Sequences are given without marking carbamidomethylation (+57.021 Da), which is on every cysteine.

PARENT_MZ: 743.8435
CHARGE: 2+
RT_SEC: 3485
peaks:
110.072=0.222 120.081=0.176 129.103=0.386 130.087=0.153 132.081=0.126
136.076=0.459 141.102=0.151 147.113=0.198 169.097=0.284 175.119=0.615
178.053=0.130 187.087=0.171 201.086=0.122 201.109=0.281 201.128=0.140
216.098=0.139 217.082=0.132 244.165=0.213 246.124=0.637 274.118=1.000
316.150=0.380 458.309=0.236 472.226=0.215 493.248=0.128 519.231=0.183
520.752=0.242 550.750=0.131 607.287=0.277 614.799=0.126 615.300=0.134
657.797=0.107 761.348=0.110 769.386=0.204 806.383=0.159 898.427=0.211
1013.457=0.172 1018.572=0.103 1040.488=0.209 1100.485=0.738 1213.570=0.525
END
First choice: SWLSDESTKYDR
Estimated probability: 99%
Alternative assignments: none close
Molecular formula: C64H95N17O24
Mass error: -0.8 ppm
Explained intensity: 53%
Bonds covered: 6 of 11
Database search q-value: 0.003
From protein: Uncharacterized protein (GEV33_013483, A0A8J6H768)
Position in protein: 217-228
Protein's organism: Tenebrio molitor
Observed mass: 1485.672 Da
Specificity: one end was not made by the enzyme
Fragment annotation: 274.118 [b2], 1100.485 [y9], 246.124 [a2], 175.119 [y1], 1213.570 [y10], 136.076 [imm(Y)], 316.150 [internal-LSD], 607.287 [y10²⁺], 898.427 [y7], 769.386 [y6], 1013.457 [y8], 217.082 [internal-ES], 550.750 [y9²⁺]

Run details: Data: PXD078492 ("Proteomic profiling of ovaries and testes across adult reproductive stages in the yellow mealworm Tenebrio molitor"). This sample is of Tenebrio molitor origin. Proteins were cut into peptides with trypsin. Instrument = Q Exactive HF; fragmentation = HCD.